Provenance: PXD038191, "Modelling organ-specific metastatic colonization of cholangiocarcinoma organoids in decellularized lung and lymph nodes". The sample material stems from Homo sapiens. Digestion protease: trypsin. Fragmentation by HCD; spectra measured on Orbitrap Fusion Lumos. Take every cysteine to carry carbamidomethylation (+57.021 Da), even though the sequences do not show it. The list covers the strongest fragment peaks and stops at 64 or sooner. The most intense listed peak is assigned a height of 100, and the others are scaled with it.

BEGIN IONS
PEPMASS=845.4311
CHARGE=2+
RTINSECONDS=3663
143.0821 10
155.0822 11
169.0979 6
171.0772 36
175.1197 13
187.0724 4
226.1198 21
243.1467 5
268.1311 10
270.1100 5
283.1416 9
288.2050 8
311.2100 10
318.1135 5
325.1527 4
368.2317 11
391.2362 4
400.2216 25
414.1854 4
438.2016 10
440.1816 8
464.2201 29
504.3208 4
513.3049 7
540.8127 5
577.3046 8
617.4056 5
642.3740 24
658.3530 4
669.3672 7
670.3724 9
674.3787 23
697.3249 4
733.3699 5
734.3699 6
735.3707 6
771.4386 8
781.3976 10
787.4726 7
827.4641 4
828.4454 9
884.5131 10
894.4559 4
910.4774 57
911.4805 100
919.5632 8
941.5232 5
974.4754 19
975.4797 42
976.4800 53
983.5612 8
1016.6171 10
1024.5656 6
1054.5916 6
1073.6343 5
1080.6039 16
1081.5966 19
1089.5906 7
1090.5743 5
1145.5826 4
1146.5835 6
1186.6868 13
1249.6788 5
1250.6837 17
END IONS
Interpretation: GDP[Oxidation]GPP[Oxidation]GPPPVILP[Oxidation]GM[Oxidation]K [low, 40%]
Fragment ions: 400.2216 y4-CH4SO, 440.1816 b5, 464.2201 y4, 513.3049 y5-CH4SO, 540.8127 y10²⁺, 577.3046 y5, 642.3740 y13-CH4SO²⁺, 674.3787 y13²⁺, 919.5632 y9-CH4SO, 983.5612 y9, 1016.6171 y10-CH4SO, 1073.6343 y11-CH4SO, 1080.6039 y10, 1186.6868 y12-CH4SO, 1250.6837 y12